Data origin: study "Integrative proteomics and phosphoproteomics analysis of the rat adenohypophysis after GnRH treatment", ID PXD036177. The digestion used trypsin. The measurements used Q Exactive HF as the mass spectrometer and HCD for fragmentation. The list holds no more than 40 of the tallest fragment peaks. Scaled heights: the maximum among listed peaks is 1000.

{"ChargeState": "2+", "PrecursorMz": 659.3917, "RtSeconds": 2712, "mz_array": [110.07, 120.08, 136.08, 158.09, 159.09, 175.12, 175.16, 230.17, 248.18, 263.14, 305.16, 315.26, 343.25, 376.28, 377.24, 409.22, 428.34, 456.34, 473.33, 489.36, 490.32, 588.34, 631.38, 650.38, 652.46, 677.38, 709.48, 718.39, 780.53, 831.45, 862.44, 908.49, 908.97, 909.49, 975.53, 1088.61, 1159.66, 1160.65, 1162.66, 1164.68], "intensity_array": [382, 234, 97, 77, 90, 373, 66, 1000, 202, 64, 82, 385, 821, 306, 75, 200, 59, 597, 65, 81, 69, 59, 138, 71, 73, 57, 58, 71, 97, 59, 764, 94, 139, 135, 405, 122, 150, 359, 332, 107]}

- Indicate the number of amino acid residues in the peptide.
  Residue count: 10.

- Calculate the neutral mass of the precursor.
  1316.769 Da, obtained as 2 × (m/z − 1.00728).

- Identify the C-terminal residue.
  The residue is arginine (R).

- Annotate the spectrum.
  175.12 -> y1, 409.22 -> y3, 862.44 -> y8, 975.53 -> y9, 343.25 -> b1, 456.34 -> b2, 652.46 -> b4, 709.48 -> b5, 158.09 -> y1-NH3, 305.16 -> y2-NH3, 315.26 -> a1, 428.34 -> a2, 650.38 -> precursor-H2O 2+, 120.08 -> immonium F, 230.17 -> cleaved tag

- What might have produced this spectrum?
  [TMT6plex]-ILPVGAESFR
ID confidence: confident, 99%
Close rivals: n/a

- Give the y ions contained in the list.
  y1, y3, y8 and y9.

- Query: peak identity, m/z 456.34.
  Assignment for m/z 456.34: b2, i.e. the first 2 residues (IL), charge 1+.

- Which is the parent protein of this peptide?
  Gamma-enolase (Eno2, P07323), residues 170 to 179.